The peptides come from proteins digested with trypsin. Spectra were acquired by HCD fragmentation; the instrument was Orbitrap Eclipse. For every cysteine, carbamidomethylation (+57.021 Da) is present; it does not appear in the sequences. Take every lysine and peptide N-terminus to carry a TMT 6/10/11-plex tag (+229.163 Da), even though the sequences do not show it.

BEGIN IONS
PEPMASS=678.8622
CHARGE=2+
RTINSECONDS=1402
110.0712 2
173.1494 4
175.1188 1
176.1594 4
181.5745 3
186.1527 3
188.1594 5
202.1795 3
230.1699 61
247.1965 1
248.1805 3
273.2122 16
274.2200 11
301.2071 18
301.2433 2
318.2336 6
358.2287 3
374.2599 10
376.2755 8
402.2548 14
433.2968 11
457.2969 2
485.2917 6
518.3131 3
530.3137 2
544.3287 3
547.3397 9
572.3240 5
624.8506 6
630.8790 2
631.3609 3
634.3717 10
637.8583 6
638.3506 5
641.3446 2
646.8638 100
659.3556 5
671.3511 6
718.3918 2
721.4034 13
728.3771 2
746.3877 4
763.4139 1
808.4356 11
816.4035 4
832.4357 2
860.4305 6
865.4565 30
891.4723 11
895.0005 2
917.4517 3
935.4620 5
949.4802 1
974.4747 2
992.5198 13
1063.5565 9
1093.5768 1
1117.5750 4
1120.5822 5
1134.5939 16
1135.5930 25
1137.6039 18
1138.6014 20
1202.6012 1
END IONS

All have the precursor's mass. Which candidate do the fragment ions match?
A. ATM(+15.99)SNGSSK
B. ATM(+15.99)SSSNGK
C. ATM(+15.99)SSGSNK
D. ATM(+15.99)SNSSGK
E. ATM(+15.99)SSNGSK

B
Matched b and y ion counts: 5 for A, 8 for B, 6 for C, 6 for D and 6 for E.

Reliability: confident, 99%
Peaks accounted for: 376.2755 [y1], 433.2968 [y2], 547.3397 [y3], 634.3717 [y4], 721.4034 [y5], 808.4356 [y6], 301.2071 [b1], 402.2548 [b2], 530.3137 [y3-NH3], 891.4723 [y7-CH4SO], 992.5198 [y8-CH4SO], 485.2917 [b3-CH4SO], 572.3240 [b4-CH4SO], 659.3556 [b5-CH4SO], 746.3877 [b6-CH4SO], 860.4305 [b7-CH4SO], 917.4517 [b8-CH4SO], 273.2122 [a1], 374.2599 [a2], 646.8638 [precursor-CH4SO 2+], 230.1699 [tag ion]